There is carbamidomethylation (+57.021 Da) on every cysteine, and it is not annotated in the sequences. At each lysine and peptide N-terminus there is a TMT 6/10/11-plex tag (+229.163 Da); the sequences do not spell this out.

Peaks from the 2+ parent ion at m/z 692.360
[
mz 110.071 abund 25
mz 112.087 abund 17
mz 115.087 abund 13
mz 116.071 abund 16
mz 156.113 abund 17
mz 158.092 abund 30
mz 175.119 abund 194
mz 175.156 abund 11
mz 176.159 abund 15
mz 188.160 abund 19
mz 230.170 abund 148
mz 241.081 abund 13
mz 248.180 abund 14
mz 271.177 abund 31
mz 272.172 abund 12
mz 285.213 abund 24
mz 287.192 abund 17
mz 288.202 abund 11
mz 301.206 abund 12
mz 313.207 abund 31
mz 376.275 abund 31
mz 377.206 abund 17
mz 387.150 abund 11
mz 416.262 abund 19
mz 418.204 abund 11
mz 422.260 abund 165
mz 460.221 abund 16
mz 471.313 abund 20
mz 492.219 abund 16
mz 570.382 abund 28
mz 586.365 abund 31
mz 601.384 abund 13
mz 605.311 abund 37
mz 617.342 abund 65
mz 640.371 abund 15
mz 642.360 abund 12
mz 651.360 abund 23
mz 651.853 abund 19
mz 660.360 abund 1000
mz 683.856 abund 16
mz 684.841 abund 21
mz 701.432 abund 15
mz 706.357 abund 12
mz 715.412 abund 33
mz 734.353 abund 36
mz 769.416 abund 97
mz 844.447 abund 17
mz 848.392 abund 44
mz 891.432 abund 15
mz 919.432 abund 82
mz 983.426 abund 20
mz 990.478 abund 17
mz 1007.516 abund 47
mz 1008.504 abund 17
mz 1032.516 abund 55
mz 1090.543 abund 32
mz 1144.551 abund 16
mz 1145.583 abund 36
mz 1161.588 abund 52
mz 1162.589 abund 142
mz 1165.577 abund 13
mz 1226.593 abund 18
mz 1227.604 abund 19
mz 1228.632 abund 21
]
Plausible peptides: {"M[Oxidation]YEENALLR": "90%"}
PTMs: oxidation on M1 | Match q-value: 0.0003 | Organism: Gallus gallus
Annotation: 112.09: R-NH3 immonium, 158.09: y1-NH3, 175.12: y1, 230.17: intact tag, 271.18: y2-NH3, 288.20: y2, 377.21: b1, 586.37: y5, 605.31: b3-CH4SO, 660.36: p-CH4SO²⁺, 683.86: p-NH3²⁺, 715.41: y6, 734.35: b4-CH4SO, 844.45: y7, 848.39: b5-CH4SO, 919.43: b6-CH4SO, 983.43: b6, 990.48: y8-NH3, 1007.52: y8, 1032.52: b7-CH4SO

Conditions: Taxonomy: Gallus gallus. Experimental condition: strain: specific-pathogen-free chicken; material: bursa of Fabricius; fraction: 5. Digestion protease: trypsin. Run on Q Exactive Plus, fragmented with HCD.